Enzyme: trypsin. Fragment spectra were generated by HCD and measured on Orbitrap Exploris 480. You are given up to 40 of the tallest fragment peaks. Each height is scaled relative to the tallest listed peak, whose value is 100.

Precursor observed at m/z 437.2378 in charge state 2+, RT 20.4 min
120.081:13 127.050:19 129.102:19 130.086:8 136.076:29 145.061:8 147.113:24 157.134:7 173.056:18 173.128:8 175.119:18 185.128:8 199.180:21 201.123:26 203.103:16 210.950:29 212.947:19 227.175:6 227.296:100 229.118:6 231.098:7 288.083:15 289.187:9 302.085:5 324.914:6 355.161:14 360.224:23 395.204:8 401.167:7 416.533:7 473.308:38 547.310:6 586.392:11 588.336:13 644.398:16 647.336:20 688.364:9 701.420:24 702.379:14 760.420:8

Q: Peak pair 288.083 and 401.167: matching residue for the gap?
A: Observed difference: 113.084. Matching residue: leucine or isoleucine (L/I). Residue mass: 113.084.

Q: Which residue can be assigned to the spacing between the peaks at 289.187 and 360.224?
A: Measured gap 71.037 versus residue mass 71.037: a match to alanine (A).

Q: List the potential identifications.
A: GN[Deamidated]DIIAAAK
Confidence: 0.95
Close rivals: nothing close

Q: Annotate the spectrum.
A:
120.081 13 ?
127.050 19 ?
129.102 19 y1-H2O
130.086 8 y1-NH3
136.076 29 ?
145.061 8 a2
147.113 24 y1
157.134 7 ?
173.056 18 b2
173.128 8 ?
175.119 18 ?
185.128 8 ?
199.180 21 ?
201.123 26 y2-NH3
203.103 16 ?
210.950 29 ?
212.947 19 ?
227.175 6 ?
227.296 100 ?
229.118 6 ?
231.098 7 ?
288.083 15 b3
289.187 9 y3
302.085 5 ?
324.914 6 ?
355.161 14 ?
360.224 23 y4
395.204 8 ?
401.167 7 b4
416.533 7 ?
473.308 38 y5
547.310 6 ?
586.392 11 y6
588.336 13 ?
644.398 16 ?
647.336 20 ?
688.364 9 ?
701.420 24 y7
702.379 14 ?
760.420 8 ?

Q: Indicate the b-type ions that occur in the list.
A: b2, b3 and b4.

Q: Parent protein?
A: Vinculin (VCL, P18206), residues 984 to 992.

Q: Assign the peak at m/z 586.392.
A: m/z 586.392, ion y6, the last 6 residues (IIAAAK), charge 1+.

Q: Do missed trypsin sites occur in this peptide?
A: No missed sites.